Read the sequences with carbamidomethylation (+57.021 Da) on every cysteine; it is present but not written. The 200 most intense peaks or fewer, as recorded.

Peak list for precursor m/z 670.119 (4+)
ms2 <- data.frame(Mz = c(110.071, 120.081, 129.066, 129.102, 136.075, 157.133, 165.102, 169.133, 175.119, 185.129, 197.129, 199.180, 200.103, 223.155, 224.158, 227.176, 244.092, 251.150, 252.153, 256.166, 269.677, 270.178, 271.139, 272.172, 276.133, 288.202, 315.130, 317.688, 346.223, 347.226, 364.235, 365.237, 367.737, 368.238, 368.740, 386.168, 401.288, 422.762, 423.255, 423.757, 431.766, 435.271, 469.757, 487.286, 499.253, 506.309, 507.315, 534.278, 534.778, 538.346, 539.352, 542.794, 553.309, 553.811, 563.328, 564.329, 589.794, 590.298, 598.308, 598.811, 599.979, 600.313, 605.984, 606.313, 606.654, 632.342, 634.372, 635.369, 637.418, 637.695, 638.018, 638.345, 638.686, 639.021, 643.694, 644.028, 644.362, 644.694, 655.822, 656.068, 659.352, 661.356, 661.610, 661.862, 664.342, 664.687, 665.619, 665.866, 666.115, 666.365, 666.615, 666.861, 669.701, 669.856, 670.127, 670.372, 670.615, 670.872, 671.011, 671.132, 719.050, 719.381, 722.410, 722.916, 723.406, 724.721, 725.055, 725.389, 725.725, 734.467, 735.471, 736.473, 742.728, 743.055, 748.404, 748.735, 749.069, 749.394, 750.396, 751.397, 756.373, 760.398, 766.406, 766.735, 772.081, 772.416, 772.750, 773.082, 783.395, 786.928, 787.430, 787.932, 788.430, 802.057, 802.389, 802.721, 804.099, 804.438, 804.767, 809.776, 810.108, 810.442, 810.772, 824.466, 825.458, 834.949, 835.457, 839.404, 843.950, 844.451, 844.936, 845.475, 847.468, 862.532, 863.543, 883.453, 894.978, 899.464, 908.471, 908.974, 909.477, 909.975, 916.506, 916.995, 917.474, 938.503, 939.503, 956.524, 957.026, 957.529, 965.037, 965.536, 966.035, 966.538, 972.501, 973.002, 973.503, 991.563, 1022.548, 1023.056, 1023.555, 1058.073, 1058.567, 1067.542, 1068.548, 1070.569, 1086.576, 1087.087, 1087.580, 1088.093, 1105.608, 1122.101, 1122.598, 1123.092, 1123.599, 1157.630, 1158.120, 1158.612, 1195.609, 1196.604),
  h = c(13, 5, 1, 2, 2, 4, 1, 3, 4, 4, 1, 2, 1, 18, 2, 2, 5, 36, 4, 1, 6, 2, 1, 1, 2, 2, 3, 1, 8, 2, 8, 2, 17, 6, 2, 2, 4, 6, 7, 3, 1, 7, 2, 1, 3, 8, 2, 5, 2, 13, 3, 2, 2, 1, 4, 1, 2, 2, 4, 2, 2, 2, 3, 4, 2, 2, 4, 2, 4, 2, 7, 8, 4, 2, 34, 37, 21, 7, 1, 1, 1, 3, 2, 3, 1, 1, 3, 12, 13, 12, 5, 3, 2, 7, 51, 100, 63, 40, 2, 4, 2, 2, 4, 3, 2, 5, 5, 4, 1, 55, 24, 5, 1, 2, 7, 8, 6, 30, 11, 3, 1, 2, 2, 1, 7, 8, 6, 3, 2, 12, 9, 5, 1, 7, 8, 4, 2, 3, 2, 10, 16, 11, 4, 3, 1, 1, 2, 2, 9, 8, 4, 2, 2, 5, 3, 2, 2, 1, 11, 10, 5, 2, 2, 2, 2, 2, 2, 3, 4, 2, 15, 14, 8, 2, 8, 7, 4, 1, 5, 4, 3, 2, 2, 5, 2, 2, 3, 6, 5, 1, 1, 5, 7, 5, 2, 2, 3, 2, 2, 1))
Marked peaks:
m/z 175.119: y1 +R
m/z 288.202: y2 +L
m/z 401.288: y3 +L
m/z 538.346: y4 +H
m/z 269.677: y4^2+
m/z 637.418: y5 +V
m/z 734.467: y6 +P
m/z 367.737: y6^2+
m/z 862.532: y7 +Q
m/z 431.766: y7^2+
m/z 991.563: y8 +E
m/z 1105.608: y9 +N
m/z 553.309: y9^2+
m/z 916.506: y15^2+
m/z 965.037: y16^2+ +P
m/z 643.694: y16^3+
m/z 1022.548: y17^2+ +D
m/z 1058.073: y18^2+ +A
m/z 1086.576: y19^2+ +G
m/z 724.721: y19^3+
m/z 1122.101: y20^2+ +A
m/z 748.404: y20^3+
m/z 772.081: y21^3+ +A
m/z 809.776: y22^3+ +L
m/z 847.468: y23^3+ +L
m/z 251.150: b2 +HL
m/z 364.235: b3 +L
m/z 435.271: b4 +A
m/z 506.309: b5 +A
m/z 563.328: b6 +G
m/z 634.372: b7 +A
m/z 317.688: b7^2+
m/z 749.394: b8 +D
m/z 665.866: b13^2+
m/z 722.410: b14^2+ +L
m/z 786.928: b15^2+ +E
m/z 843.950: b16^2+ +N
m/z 908.471: b17^2+ +E
m/z 605.984: b17^3+
m/z 972.501: b18^2+ +Q
m/z 1070.569: b20^2+ +PV
m/z 423.255: y7-17^2+
m/z 487.286: y8-18^2+
m/z 956.524: y16-17^2+
m/z 346.223: b3-18
m/z 834.949: b16-18^2+
m/z 899.464: b17-18^2+
m/z 223.155: a2
m/z 665.619: parent-18^4+
m/z 129.066: internal-AG
m/z 157.133: internal-LA-28
m/z 169.133: internal-PV-28
m/z 185.129: internal-LA
m/z 197.129: internal-PV
m/z 199.180: internal-LL-28
m/z 200.103: internal-AAG
m/z 227.176: internal-LL
m/z 244.092: internal-EN
m/z 256.166: internal-LAA
m/z 271.139: internal-AAGA
m/z 315.130: internal-AGAD
m/z 110.071: immonium H
m/z 224.158: a2 isotope
m/z 252.153: b2 isotope
m/z 270.178: y4^2+ isotope
m/z 347.226: b3-18 isotope
m/z 365.237: b3 isotope
m/z 368.238: y6^2+ isotope
m/z 368.740: y6^2+ 2nd isotope
m/z 423.757: y7-17^2+ isotope
m/z 507.315: b5 isotope
m/z 539.352: y4 isotope
m/z 553.811: y9^2+ isotope
m/z 564.329: b6 isotope
m/z 606.313: b17^3+ isotope
m/z 644.028: y16^3+ isotope
m/z 644.362: y16^3+ 2nd isotope
m/z 644.694: y16^3+ 3rd isotope
m/z 666.365: b13^2+ isotope
m/z 666.861: b13^2+ 2nd isotope
m/z 722.916: b14^2+ isotope
m/z 725.055: y19^3+ isotope
m/z 725.389: y19^3+ 2nd isotope
m/z 725.725: y19^3+ 3rd isotope
m/z 735.471: y6 isotope
m/z 736.473: y6 2nd isotope
m/z 748.735: y20^3+ isotope
m/z 749.069: y20^3+ 2nd isotope
m/z 750.396: b8 isotope
m/z 751.397: b8 2nd isotope
m/z 772.416: y21^3+ isotope
m/z 772.750: y21^3+ 2nd isotope
m/z 773.082: y21^3+ 3rd isotope
m/z 787.430: b15^2+ isotope
m/z 787.932: b15^2+ 2nd isotope
m/z 788.430: b15^2+ 3rd isotope
m/z 810.108: y22^3+ isotope
m/z 810.442: y22^3+ 2nd isotope
m/z 810.772: y22^3+ 3rd isotope
m/z 835.457: b16-18^2+ isotope
m/z 844.451: b16^2+ isotope
m/z 908.974: b17^2+ isotope
m/z 909.477: b17^2+ 2nd isotope
m/z 909.975: b17^2+ 3rd isotope
m/z 957.026: y16-17^2+ isotope
m/z 957.529: y16-17^2+ 2nd isotope
m/z 965.536: y16^2+ isotope
m/z 966.035: y16^2+ 2nd isotope
m/z 966.538: y16^2+ 3rd isotope
m/z 973.002: b18^2+ isotope
m/z 973.503: b18^2+ 2nd isotope
m/z 1023.056: y17^2+ isotope
m/z 1023.555: y17^2+ 2nd isotope
m/z 1058.567: y18^2+ isotope
m/z 1087.087: y19^2+ isotope
m/z 1087.580: y19^2+ 2nd isotope
m/z 1122.598: y20^2+ isotope
m/z 1123.092: y20^2+ 2nd isotope
m/z 1123.599: y20^2+ 3rd isotope
Top hit: HLLAAGADPTLRNLENEQPVHLLR
ID confidence: almost certain
Modified residues: none
Theoretical neutral mass: 2676.4460 Da
Share of listed intensity explained: 63%
Bonds covered: 20 of 23
Order not fixed by the main ion series: T10-N13

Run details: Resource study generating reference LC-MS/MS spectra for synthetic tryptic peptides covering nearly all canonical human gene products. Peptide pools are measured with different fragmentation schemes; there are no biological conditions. Sample details: run type: standard. Fragmentation type: HCD. Sample: chemically synthesised peptides.